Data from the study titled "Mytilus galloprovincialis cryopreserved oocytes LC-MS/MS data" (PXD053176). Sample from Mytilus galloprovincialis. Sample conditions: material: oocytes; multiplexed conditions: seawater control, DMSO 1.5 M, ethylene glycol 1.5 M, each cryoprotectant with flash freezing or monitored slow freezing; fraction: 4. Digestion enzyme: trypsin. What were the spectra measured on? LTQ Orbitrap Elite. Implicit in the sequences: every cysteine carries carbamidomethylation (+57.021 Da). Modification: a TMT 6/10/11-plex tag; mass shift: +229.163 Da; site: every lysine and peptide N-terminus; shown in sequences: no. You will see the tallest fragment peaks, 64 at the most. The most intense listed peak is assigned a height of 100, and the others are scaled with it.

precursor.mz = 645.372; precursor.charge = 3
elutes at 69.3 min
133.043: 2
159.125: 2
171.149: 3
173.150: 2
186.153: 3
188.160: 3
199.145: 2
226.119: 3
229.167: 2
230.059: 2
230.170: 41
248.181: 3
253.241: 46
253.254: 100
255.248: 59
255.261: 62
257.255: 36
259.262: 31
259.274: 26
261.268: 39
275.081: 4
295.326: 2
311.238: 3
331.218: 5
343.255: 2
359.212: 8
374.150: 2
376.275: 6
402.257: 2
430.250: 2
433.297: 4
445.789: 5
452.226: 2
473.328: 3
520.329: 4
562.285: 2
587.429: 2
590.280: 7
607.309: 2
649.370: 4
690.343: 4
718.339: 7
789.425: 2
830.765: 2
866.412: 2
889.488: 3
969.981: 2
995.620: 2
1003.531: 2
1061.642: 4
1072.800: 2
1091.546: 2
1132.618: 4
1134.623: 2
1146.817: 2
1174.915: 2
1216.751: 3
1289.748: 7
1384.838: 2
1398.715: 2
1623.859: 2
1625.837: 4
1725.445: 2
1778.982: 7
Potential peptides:
1. EACQPLKESGK 90%
Modified residues: only the fixed ones; Chemical formula: C75[13C]12H147N18[15N]3O25S; Monoisotopic mass: 1933.0911 Da; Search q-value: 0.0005; Residues whose order the peaks leave open: P5-K7
Fragment ions:
mz,ion
133.043,imm(C(cam))
230.170,intact tag
331.218,a1
359.212,b1
376.275,y1
402.257,a2
430.250,b2
433.297,y2
520.329,y3
562.285,a3
590.280,b3
649.370,y4
690.343,a4
718.339,b4